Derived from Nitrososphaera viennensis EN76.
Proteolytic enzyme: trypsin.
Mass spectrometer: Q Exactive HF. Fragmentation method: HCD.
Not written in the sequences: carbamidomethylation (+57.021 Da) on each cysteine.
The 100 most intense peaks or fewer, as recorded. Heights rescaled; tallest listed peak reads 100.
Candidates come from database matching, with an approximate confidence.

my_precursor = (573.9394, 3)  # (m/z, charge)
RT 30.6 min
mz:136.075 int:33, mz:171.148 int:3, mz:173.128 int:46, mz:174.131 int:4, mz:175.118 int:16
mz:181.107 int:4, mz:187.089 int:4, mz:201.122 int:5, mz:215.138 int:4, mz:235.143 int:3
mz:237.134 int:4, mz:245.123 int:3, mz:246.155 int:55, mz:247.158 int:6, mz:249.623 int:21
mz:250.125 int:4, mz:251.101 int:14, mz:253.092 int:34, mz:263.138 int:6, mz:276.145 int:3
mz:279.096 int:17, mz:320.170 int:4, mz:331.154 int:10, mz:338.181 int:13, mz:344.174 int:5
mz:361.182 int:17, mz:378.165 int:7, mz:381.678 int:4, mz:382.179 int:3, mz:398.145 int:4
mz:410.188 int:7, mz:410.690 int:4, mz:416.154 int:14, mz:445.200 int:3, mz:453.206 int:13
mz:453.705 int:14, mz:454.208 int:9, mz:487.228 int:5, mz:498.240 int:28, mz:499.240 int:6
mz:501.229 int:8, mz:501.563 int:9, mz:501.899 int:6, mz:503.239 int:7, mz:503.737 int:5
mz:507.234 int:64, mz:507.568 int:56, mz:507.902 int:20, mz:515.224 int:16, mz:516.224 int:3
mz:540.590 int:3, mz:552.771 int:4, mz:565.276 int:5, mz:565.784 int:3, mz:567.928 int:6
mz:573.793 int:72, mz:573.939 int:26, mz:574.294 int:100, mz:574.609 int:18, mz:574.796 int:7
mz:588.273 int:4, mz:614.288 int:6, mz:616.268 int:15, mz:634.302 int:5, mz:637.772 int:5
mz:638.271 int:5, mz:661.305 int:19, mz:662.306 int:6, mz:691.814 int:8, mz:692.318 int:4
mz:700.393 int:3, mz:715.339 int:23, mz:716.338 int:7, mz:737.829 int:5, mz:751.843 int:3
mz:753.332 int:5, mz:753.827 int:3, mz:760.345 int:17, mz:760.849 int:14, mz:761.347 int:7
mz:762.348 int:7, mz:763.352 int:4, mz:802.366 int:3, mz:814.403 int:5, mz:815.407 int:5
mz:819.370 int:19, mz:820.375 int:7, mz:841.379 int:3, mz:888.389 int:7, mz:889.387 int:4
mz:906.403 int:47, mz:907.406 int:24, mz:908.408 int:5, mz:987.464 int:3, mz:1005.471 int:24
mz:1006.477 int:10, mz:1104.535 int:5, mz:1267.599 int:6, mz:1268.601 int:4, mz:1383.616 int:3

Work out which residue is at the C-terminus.
R = arginine.

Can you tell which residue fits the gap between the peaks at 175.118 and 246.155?
That is a gap of 71.037, so it matches alanine (A) (residue mass 71.037).

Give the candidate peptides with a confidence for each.
- TVHDYVVSGTYHDAR [99%]

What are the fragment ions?
136.075: Y immonium | 173.128: a2 | 174.131: a2 isotope | 175.118: y1 | 201.122: b2 | 235.143: YV-CO internal | 237.134: VH internal | 246.155: y2 | 247.158: y2 isotope | 249.623: y4++ | 250.125: y4++ isotope | 251.101: DY-CO internal | 253.092: HD internal | 263.138: YV internal | 279.096: DY internal | 320.170: b3-H2O | 331.154: y5++ | 338.181: b3 | 361.182: y3 | 378.165: DYV internal | 381.678: y6++ | 382.179: y6++ isotope | 410.188: y7++ | 410.690: y7++ isotope | 416.154: HDY internal | 453.206: b4 | 453.705: y8++ | 454.208: y8++ isotope | 498.240: y4 | 499.240: y4 isotope | 503.239: y9++ | 503.737: y9++ isotope | 507.234: y13+++ | 507.568: y13+++ isotope | 507.902: y13+++ 2nd isotope | 515.224: VHDY internal | 516.224: VHDY internal isotope | 552.771: y10++ | 573.939: prec+++ | 588.273: a5 | 616.268: b5 | 634.302: y11++ | 661.305: y5 | 662.306: y5 isotope | 691.814: y12++ | 692.318: y12++ isotope | 715.339: b6 | 716.338: b6 isotope | 737.829: b13++ | 760.345: y13++ | 760.849: y13++ isotope | 761.347: y13++ 2nd isotope | 814.403: b7 | 815.407: b7 isotope | 819.370: y7 | 820.375: y7 isotope | 888.389: y8-H2O | 889.387: y8-H2O isotope | 906.403: y8 | 907.406: y8 isotope | 908.408: y8 2nd isotope | 987.464: y9-H2O | 1005.471: y9 | 1006.477: y9 isotope | 1104.535: y10 | 1267.599: y11 | 1268.601: y11 isotope